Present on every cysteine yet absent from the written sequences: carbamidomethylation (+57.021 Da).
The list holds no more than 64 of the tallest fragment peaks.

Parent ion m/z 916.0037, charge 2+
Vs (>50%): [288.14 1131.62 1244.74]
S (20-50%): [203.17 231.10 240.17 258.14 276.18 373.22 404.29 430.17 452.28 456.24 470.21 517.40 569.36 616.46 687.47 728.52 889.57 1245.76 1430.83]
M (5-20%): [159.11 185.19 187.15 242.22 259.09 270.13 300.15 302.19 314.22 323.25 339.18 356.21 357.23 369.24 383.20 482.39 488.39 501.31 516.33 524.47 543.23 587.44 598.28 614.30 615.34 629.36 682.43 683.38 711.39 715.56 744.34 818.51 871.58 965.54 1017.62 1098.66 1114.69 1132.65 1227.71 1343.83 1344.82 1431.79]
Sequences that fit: {"TEGLSVLNQAMAVIKEK": "secure, 99%"}
Monoisotopic mass: 1829.9921 Da
Precursor mass error: +0.4 ppm
Protein's organism: Mus musculus
Neutral mass: 1829.993 Da
Order not fixed by the main ion series: T1-E2, E16-K17
Fragment matches:
y2	276.18
y3	404.29
y4	517.40
y5	616.46
y6	687.47
y7	818.51
y8	889.57
y9	1017.62
y10	1131.62
y11	1244.74
y12	1343.83
y13	1430.83
b2	231.10
b3	288.14
b5	488.39
b6	587.44
y2-H2O	258.14
y8-H2O	871.58
y11-NH3	1227.71
b3-H2O	270.13
b4-H2O	383.20
b5-H2O	470.21
b6-H2O	569.36
b7-H2O	682.43
a2	203.17
a4	373.22
y10+i	1132.65
y11+i	1245.76
y12+i	1344.82
y13+i	1431.79

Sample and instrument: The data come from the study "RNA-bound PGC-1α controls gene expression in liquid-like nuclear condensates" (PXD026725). Sample species: Mus musculus. Protease used: trypsin. Expect fragment mass errors of up to 0.5 m/z.